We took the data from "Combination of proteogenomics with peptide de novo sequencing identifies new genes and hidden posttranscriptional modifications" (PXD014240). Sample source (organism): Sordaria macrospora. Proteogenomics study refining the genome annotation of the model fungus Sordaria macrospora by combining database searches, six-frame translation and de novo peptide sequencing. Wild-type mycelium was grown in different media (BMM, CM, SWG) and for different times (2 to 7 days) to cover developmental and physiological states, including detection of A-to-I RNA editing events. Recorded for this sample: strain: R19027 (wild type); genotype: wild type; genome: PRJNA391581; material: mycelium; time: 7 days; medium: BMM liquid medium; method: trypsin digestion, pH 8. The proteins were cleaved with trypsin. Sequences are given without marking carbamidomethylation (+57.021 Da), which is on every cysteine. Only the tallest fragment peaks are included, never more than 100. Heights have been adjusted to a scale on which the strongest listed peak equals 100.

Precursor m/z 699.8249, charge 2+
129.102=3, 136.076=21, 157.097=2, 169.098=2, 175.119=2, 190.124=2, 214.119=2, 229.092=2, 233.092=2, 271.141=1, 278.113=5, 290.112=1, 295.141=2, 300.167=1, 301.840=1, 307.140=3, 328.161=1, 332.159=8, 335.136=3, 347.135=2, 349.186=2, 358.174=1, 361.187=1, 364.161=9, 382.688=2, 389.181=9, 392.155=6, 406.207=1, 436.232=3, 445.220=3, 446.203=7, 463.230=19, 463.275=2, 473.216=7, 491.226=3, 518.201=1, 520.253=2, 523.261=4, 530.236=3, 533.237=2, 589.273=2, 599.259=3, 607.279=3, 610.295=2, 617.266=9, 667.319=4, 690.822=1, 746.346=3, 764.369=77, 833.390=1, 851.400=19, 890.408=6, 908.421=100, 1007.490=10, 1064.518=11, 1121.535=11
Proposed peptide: GGYGGVGSPGSSGFGR - secure
Formula: C59H87N19O21; Precursor mass error: +2.0 ppm; Share of listed intensity explained: 86%; Backbone bonds with an ion: 11 of 15; Source protein: Xylanolytic transcriptional activator regulatory domain-containing protein (SMACR_07923, A0A8S8ZN58); Position in protein: 719-734; Species: Sordaria macrospora; Neutral mass: 1397.635 Da; Stretches of unproven order: G1-Y3, G13-G15
Assigned peaks:
- 129.102: int GV-CO
- 136.076: Y immonium
- 157.097: int GV
- 175.119: y1
- 214.119: int GGV
- 271.141: int GGVG
- 278.113: b3
- 307.140: a4
- 335.136: b4
- 364.161: a5
- 382.688: y8 2+
- 392.155: b5
- 436.232: y4
- 446.203: y10-NH3 2+
- 463.230: a6
- 473.216: b6-H2O
- 491.226: b6
- 523.261: y5
- 530.236: b7-H2O
- 533.237: int PGSSGF
- 610.295: y6
- 617.266: b8-H2O
- 667.319: y7
- 690.822: parent-H2O 2+
- 764.369: y8
- 833.390: y9-H2O
- 851.400: y9
- 890.408: y10-H2O
- 908.421: y10
- 1007.490: y11
- 1064.518: y12
- 1121.535: y13